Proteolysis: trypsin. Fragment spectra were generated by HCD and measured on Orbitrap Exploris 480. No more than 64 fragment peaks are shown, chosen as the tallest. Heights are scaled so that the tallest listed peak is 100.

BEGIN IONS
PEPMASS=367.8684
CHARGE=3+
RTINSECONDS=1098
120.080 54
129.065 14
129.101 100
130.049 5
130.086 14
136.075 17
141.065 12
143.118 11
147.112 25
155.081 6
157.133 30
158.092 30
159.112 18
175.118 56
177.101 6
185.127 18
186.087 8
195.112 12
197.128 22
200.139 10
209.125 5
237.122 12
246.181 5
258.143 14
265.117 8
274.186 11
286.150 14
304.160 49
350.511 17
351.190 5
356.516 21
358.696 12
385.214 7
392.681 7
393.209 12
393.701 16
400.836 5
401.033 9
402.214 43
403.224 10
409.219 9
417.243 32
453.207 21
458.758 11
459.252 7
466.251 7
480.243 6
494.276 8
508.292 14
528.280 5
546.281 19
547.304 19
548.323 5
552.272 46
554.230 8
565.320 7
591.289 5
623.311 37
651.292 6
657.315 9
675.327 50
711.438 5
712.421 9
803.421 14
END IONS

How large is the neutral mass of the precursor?
(m/z − 1.00728) × 3 = 1100.583 Da.

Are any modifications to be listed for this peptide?
None.

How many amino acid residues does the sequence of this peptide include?
Number of residues: 9.

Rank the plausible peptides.
NALKEELER [99%]

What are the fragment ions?
y1 (175.118); y2 (304.160); y3 (417.243); y3++ (209.125); y4 (546.281); y5 (675.327); y6 (803.421); y6++ (402.214); y7++ (458.758); y8++ (494.276); b2 (186.087); y2-H2O (286.150); y4-H2O (528.280); y5-H2O (657.315); y6-H2O++ (393.209); y6-NH3++ (393.701); a2 (158.092)

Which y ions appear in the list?
y1, y2, y3, y4, y5, y6, y7 and y8.

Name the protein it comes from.
Large ribosomal subunit protein bL19m (mrpl-19, Q95Y83), residues 62 to 70.

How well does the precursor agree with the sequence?
Theoretical m/z = 367.8681, thus error = +0.7 ppm.

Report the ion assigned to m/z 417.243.
Identity of m/z 417.243: y3 - the last 3 residues (LER), charge 1+.